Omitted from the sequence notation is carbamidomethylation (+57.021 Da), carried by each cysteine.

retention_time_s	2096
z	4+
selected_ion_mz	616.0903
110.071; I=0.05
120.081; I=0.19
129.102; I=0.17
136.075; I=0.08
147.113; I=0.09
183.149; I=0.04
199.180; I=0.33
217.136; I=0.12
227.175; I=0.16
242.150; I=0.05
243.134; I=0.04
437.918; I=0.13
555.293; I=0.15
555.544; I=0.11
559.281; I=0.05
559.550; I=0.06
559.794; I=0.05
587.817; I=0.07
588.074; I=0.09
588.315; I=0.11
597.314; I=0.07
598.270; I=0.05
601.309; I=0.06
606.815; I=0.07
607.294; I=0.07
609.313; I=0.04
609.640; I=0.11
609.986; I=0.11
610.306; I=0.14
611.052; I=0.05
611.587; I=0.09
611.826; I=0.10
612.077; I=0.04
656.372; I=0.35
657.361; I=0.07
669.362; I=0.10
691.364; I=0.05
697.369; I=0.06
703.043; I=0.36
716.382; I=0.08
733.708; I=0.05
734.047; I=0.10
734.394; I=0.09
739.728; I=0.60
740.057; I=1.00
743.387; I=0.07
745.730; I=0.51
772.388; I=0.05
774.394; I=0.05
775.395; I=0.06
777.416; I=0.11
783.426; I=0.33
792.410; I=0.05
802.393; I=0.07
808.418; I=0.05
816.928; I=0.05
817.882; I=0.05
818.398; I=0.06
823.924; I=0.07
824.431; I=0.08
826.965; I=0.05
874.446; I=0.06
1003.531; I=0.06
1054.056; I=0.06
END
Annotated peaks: 110.071: immonium H | 129.102: y1-H2O | 147.113: y1 | 199.180: a2 | 227.175: b2 | 437.918: y12+++ | 559.550: y20++++ | 587.817: y21++++ | 611.587: parent-H2O++++ | 611.826: parent-NH3++++ | 612.077: parent-NH3++++ isotope | 656.372: y12++ | 669.362: y18+++ | 703.043: y19+++ | 716.382: b13-NH3++ | 745.730: y20+++ | 783.426: y21+++ | 826.965: y15++ | 1003.531: y18++ | 1054.056: y19++
Matches:
#1 ILQTSEHLLDARAVVTHSEITK [very likely, 90%]
Mods: none
Calculated monoisotopic mass: 2460.3336 Da
Mass error: -0.6 ppm
Intensity explained: 40%
Observed mass: 2460.332 Da
Residues the ladder does not order: S5-H7, L8-D10, A11-T21

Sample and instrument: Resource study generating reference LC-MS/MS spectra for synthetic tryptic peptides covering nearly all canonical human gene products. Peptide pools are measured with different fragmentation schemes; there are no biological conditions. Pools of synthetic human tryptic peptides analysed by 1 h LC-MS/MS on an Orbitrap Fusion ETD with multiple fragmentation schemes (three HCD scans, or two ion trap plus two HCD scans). Recorded for this sample: run type: standard. How were the ions fragmented? By HCD. The sample consists of synthetic peptides.